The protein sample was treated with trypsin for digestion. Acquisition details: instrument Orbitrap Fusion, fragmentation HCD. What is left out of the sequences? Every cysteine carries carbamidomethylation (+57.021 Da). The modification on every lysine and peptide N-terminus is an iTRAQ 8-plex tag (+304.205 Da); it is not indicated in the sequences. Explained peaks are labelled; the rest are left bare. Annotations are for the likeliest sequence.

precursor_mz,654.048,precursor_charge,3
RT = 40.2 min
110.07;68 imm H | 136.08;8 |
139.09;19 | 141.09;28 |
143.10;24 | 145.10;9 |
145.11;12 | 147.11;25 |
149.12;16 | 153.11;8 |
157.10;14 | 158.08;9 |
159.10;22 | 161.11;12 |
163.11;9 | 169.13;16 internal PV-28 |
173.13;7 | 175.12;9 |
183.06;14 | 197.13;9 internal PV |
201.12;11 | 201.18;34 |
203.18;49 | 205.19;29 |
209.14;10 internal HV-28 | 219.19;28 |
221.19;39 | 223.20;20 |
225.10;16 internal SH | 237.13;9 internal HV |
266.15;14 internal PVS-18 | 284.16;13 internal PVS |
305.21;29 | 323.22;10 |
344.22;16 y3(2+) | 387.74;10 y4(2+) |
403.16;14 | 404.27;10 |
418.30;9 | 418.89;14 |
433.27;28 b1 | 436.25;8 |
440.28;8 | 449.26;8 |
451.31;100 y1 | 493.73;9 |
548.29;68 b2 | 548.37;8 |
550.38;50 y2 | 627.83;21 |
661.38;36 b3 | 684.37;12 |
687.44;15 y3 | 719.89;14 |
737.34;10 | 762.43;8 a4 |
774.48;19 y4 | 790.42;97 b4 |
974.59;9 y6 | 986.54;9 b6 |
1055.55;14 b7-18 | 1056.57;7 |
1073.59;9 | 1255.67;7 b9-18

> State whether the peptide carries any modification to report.
No, none.

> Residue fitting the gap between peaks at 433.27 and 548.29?
Subtraction gives 115.02, which matches the residue mass of aspartate (D) (115.03).

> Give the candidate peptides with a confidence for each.
QDIEPVSLSHVK
Confidence: near certain, 99%
Alternative assignments: none in contention